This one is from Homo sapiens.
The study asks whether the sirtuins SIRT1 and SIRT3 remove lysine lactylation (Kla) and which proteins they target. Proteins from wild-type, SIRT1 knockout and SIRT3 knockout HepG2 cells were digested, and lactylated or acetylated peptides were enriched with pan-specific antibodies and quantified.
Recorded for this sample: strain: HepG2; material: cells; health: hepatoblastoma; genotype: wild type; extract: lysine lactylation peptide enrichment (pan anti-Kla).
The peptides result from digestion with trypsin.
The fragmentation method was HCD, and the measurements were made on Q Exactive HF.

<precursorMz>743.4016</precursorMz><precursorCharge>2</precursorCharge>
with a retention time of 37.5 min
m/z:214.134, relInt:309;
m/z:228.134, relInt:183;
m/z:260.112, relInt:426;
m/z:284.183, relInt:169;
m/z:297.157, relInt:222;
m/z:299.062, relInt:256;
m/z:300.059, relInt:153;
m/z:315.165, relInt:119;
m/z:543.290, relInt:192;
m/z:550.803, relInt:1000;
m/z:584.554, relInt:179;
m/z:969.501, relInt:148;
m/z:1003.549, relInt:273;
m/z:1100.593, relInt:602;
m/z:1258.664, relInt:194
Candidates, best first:
* INSAPPTETK(lac)SLR (35%)
Observed mass: 1484.789 Da
Peak identities: 228.134 b(2), 297.157 b(3)-18, 315.165 b(3), 550.803 y(9)(2+), 1003.549 y(8), 1100.593 y(9), 1258.664 y(11)